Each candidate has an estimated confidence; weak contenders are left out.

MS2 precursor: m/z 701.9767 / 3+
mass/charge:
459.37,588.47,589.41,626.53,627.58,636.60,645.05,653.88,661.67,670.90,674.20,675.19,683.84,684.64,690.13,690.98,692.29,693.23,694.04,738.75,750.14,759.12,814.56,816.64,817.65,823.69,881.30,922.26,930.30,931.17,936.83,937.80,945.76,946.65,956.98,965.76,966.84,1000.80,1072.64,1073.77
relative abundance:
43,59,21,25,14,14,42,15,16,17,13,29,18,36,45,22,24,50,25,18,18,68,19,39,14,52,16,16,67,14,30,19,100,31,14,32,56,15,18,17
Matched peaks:
ion	m/z
y4	459.37
y5	588.47
y7	816.64
b9	1072.64
b11++	645.05
b13++	759.12
b14++	823.69
b16++	930.30
b17++	965.76
b13-H2O++	750.14
b14-H2O++	814.56
y16++ or y8	945.76
y5 13C	589.41
y7 13C	817.65
Best candidate: DVSIM[+15.9949]HEDESEN[+0.9840]LENVAR, probability 65% / none of these, probability 35%
Observed mass: 2102.908 Da

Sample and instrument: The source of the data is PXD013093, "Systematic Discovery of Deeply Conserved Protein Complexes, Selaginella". Source organism: Selaginella moellendorffii. Experimental condition: run type: fraction series; material: green tissue; extract: native protein extract, size exclusion chromatography; fraction: SEC fraction 12. The proteins underwent trypsin digestion. Acquired on Orbitrap Fusion Lumos. Fragments were measured at unit resolution, so match them within 0.5 m/z.